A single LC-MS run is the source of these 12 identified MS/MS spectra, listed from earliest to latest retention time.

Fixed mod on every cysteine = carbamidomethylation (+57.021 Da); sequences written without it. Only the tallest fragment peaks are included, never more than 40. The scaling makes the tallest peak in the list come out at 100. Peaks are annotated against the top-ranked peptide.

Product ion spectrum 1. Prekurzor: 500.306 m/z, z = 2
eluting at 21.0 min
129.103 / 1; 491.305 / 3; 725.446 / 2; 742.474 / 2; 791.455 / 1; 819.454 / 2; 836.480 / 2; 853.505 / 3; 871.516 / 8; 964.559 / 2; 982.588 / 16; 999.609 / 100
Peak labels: 999.61 [prec] | 491.31 [prec-H2O^2+] | 853.51 [b8] | 725.45 [b7] | 836.48 [b8-NH3] | 129.10 [y1-H2O]
Rank 1: RIGKVGNQK
Confidence: 0.85
Competing matches: KQRVNVQK (0.05)
Another sequence also explains some of the peaks.
Species: Homo sapiens

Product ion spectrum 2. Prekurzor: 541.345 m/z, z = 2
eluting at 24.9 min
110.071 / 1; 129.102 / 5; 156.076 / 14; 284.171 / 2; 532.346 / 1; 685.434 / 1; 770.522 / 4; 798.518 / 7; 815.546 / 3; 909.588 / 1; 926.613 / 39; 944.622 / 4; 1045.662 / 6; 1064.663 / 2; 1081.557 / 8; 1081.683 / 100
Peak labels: 1081.68 [prec] | 926.61 [b8] | 156.08 [y1] | 798.52 [b7] | 770.52 [a7] | 284.17 [y2] | 685.43 [b6] | 909.59 [b8-NH3] | 110.07 [immonium H]
Rank 1: RLSKSIIKH
Confidence: 0.90
Species: Homo sapiens

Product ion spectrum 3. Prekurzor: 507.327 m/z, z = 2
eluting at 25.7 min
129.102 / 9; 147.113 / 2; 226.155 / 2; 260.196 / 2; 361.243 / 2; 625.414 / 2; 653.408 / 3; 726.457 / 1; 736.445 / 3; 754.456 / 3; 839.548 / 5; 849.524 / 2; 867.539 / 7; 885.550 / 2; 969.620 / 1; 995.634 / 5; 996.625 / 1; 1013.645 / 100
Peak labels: 1013.65 [prec] | 129.10 [y1-H2O] | 867.54 [b8] | 839.55 [a8] | 754.46 [b7] | 653.41 [b6] | 736.45 [b7-H2O] | 147.11 [y1] | 849.52 [b8-H2O] | 625.41 [a6] | 361.24 [y3] | 260.20 [y2] | 726.46 [a7]
Rank 1: RAKTPVTLK
Confidence: 0.85
Species: Homo sapiens

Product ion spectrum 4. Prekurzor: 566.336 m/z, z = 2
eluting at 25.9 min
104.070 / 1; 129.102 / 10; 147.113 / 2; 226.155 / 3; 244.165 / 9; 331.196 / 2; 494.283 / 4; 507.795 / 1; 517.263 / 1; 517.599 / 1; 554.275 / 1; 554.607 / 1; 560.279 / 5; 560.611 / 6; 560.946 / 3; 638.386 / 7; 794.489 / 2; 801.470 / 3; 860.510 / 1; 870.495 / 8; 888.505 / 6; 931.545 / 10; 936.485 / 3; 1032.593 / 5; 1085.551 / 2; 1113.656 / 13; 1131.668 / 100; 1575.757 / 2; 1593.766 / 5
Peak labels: 1131.67 [prec] | 129.10 [y1-H2O] | 931.55 [y8] | 244.17 [y2] | 870.50 [b8-H2O] | 638.39 [y6] | 888.51 [b8] | 1032.59 [y9] | 494.28 [b4] | 801.47 [b7] | 226.16 [y2-H2O] | 794.49 [y7] | 147.11 [y1] | 331.20 [y3] | 860.51 [a8] | 507.80 [y9-H2O^2+]
Rank 1: VTHRPPLSPK
Confidence: 0.99
Species: Homo sapiens

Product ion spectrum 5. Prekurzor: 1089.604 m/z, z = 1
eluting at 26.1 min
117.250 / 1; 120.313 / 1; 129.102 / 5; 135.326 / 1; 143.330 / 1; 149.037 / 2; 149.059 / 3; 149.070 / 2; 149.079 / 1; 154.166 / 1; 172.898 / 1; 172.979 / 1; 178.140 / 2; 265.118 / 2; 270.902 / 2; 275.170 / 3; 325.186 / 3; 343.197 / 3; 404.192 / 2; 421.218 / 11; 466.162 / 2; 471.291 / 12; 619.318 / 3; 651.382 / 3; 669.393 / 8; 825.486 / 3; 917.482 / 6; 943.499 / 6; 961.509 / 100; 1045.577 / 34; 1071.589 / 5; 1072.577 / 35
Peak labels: 1072.58 [prec-NH3] | 471.29 [y4] | 421.22 [b3] | 669.39 [y6] | 943.50 [b8] | 1071.59 [prec-H2O] | 129.10 [y1-H2O] | 825.49 [y7] | 651.38 [y6-H2O] | 619.32 [b5] | 275.17 [y2] | 325.19 [PVQ internal] | 265.12 [b2]
Rank 1: YTRPTPVQK
Confidence: 0.99

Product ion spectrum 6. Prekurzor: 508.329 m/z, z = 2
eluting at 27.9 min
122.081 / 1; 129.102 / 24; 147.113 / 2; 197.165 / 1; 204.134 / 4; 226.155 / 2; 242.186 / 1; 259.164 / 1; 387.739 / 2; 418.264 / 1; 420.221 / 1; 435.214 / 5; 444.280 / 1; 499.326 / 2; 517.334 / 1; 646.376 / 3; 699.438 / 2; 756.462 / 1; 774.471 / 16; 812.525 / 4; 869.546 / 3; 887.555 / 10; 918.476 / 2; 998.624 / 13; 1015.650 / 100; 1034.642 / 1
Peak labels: 1015.65 [prec] | 129.10 [y1-H2O] | 774.47 [y7] | 887.56 [y8] | 812.53 [b7] | 204.13 [y2] | 646.38 [y6] | 869.55 [b8] | 147.11 [y1] | 387.74 [y7^2+] | 499.33 [b4] | 699.44 [b6] | 242.19 [b2] | 418.26 [y4] | 444.28 [y8^2+] | 756.46 [y7-H2O] | 517.33 [y5]
Rank 1: KIKEVTLGK
Confidence: 0.99
Species: Homo sapiens

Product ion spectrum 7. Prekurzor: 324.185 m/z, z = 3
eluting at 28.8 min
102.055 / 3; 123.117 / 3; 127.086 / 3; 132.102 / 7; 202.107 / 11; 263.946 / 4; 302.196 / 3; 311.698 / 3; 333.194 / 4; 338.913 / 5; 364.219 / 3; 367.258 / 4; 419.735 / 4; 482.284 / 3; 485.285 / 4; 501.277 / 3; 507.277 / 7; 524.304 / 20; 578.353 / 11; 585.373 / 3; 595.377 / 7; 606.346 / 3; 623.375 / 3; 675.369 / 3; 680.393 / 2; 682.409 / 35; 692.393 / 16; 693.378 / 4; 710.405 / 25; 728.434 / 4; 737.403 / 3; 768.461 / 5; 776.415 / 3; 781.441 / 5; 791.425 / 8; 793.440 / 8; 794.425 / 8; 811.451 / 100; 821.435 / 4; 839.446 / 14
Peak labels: 811.45 [a8] | 682.41 [a7] | 710.41 [b7] | 524.30 [b5] | 692.39 [b7-H2O] | 839.45 [b8] | 132.10 [y1] | 595.38 [a6] | 507.28 [b5-NH3] | 821.44 [b8-H2O] | 693.38 [b7-NH3] | 102.06 [immonium E] | 606.35 [b6-NH3] | 623.38 [b6] | 127.09 [a2]
Rank 1: GPRGRVSEL
Confidence: 0.98
Species: Homo sapiens

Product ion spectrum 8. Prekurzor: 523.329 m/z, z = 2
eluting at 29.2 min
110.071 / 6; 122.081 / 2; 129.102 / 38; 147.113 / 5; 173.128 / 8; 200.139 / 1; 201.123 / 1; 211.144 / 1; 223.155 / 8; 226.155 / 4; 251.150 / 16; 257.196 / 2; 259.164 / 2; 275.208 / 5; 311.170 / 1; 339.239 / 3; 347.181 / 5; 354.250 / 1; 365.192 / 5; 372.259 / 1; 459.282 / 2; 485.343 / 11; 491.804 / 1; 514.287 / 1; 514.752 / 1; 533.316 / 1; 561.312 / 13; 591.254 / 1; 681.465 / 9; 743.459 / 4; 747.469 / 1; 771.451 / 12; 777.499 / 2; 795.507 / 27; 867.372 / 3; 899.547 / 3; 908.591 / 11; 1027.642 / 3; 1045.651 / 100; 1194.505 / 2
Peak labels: 1045.65 [prec] | 129.10 [y1-H2O] | 795.51 [y7] | 251.15 [b2] | 561.31 [b5] | 771.45 [b7] | 485.34 [y4] | 908.59 [y8] | 681.47 [y6] | 223.16 [a2] | 110.07 [immonium H] | 147.11 [y1] | 365.19 [b3] | 275.21 [y2] | 347.18 [b3-H2O] | 743.46 [a7] | 339.24 [PIK internal] | 899.55 [b8] | 257.20 [y2-H2O] | 311.17 [NPV internal] | 533.32 [a5] | 211.14 [PI internal]
Rank 1: HLNPVPIKK
Confidence: 0.99
Species: Homo sapiens

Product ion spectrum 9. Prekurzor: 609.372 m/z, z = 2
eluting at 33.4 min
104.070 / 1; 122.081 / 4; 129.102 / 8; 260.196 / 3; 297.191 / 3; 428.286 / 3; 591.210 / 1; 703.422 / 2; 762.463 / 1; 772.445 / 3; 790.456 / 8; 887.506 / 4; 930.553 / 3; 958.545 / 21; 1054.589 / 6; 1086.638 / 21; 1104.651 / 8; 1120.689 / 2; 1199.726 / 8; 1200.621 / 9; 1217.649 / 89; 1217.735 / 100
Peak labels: 1217.74 [prec] | 958.55 [b9] | 1086.64 [b10] | 790.46 [b7] | 887.51 [b8] | 260.20 [y2] | 772.45 [b7-H2O] | 297.19 [PAK internal] | 428.29 [y4] | 930.55 [a9] | 703.42 [b6] | 762.46 [a7]
Rank 1: RLKAYASPAKL
Confidence: 0.99
Species: Homo sapiens

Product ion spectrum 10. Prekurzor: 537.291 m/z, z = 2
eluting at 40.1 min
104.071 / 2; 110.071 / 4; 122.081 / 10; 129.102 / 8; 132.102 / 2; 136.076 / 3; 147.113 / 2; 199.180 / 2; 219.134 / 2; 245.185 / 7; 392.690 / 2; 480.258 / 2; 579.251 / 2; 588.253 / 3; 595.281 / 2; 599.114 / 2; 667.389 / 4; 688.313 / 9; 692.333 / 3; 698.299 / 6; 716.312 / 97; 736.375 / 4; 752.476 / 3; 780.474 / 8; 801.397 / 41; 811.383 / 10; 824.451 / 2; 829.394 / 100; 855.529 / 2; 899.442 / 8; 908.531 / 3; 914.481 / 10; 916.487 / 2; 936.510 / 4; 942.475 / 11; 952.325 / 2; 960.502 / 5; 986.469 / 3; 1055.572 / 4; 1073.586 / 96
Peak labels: 829.39 [b7] | 716.31 [b6] | 801.40 [a7] | 942.48 [b8] | 811.38 [b7-H2O] | 914.48 [a8] | 688.31 [a6] | 245.19 [y2] | 698.30 [b6-H2O] | 110.07 [immonium H] | 936.51 [y8] | 692.33 [PSHEQI internal] | 588.25 [b5] | 579.25 [PSHEQ internal] | 132.10 [y1]
Rank 1: HPSHEQIIL
Confidence: 0.99
Species: Homo sapiens

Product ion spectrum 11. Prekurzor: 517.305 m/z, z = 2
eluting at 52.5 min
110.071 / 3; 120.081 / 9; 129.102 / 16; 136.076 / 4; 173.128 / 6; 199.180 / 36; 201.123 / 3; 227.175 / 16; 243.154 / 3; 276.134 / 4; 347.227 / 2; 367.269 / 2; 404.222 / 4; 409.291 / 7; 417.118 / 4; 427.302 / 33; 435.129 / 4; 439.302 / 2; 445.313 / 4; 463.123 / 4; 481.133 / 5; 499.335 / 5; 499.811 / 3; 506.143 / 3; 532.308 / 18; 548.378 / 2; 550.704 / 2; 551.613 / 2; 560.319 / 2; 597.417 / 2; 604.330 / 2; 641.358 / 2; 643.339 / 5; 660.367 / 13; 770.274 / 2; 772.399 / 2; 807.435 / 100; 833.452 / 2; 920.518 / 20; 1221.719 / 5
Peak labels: 807.44 [y7] | 199.18 [a2] | 920.52 [y8] | 532.31 [y5] | 129.10 [y1-H2O] | 227.18 [b2] | 660.37 [y6] | 120.08 [immonium F] | 173.13 [SL-CO internal] | 643.34 [y6-NH3] | 404.22 [y7^2+] | 276.13 [FQ internal] | 201.12 [SL internal] | 347.23 [y3]
Rank 1: IIFQGQSLK
Confidence: 0.99
Species: Homo sapiens

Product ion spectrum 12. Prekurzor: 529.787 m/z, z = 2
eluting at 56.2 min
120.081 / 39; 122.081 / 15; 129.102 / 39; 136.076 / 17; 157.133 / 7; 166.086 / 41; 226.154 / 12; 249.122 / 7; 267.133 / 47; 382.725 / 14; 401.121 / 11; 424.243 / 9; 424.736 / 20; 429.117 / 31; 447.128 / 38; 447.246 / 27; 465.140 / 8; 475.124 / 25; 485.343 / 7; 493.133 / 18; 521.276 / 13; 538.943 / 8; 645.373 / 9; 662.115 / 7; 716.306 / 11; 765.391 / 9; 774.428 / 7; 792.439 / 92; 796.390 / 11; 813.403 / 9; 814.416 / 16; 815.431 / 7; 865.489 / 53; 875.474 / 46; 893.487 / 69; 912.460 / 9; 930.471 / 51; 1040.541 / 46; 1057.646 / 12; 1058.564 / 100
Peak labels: 1058.56 [prec] | 792.44 [b7] | 893.49 [b8] | 865.49 [a8] | 930.47 [y8] | 267.13 [y2] | 875.47 [b8-H2O] | 166.09 [y1] | 120.08 [immonium F] | 447.25 [b8^2+] | 521.28 [prec-NH3^2+] | 226.15 [b2] | 645.37 [b6] | 912.46 [y8-H2O] | 249.12 [y2-H2O] | 774.43 [b7-H2O]
Rank 1: KPKFSGFTF
Confidence: 0.99
Species: Homo sapiens

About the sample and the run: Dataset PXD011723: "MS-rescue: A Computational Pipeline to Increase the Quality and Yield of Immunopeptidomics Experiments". The origin of the sample is Homo sapiens. Data were acquired on peptides that had not been treated with a protease. The spectra were recorded on Orbitrap Fusion Lumos.